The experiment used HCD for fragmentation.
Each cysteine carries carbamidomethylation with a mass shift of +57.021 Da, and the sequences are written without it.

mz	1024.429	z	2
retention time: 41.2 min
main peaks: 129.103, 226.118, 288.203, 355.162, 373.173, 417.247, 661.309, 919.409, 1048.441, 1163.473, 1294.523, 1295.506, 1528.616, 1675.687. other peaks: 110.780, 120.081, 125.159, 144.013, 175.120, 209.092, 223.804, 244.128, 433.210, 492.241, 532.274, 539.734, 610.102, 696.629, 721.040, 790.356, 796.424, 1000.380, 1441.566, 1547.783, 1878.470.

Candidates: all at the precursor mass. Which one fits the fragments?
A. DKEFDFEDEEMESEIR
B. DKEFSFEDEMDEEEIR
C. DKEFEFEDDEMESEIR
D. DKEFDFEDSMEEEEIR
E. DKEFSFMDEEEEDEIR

Final answer: E, DKEFSFMDEEEEDEIR. Matches among the b and y ions: 7 for A, 10 for B, 7 for C, 7 for D and 15 for E.

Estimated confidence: high
Assignments:
- 120.081: F immonium
- 175.120: y1
- 226.118: b2-H2O
- 244.128: b2
- 288.203: y2
- 355.162: b3-H2O
- 373.173: b3
- 417.247: y3
- 532.274: y4
- 661.309: y5
- 790.356: y6
- 919.409: y7
- 1048.441: y8
- 1163.473: y9
- 1294.523: y10
- 1441.566: y11
- 1528.616: y12
- 1675.687: y13